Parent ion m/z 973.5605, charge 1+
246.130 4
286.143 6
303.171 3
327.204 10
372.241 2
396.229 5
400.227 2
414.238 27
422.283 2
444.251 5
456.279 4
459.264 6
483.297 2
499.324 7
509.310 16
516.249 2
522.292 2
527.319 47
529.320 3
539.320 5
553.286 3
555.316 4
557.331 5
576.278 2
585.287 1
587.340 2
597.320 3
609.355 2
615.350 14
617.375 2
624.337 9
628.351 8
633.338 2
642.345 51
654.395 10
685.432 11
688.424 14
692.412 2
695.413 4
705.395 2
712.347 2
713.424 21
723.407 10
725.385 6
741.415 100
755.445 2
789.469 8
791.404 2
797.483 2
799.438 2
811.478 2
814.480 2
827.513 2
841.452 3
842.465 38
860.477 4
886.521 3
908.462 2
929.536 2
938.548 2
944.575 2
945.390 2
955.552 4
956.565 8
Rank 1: SPTKLDVTL (very strong)
Elemental formula: C43H76N10O15
Theoretical neutral mass: 972.5492 Da
Precursor mass error: +4.2 ppm
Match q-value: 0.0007
Protein's organism: Homo sapiens
Stretches of unproven order: none
Explained peaks: 286.143 is b3, 327.204 is internal PTK, 396.229 is b4-H2O, 414.238 is b4, 456.279 is internal KLDV, 499.324 is a5, 509.310 is b5-H2O, 527.319 is b5, 555.316 is internal PTKLD, 624.337 is b6-H2O, 642.345 is b6, 688.424 is y6, 713.424 is a7, 723.407 is b7-H2O, 741.415 is b7, 789.469 is y7, 842.465 is b8, 886.521 is y8, 955.552 is precursor-H2O

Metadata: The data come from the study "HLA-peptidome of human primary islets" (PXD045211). The biological material was derived from Homo sapiens. These peptides were analyzed without prior protease digestion. Source instrument: timsTOF SCP.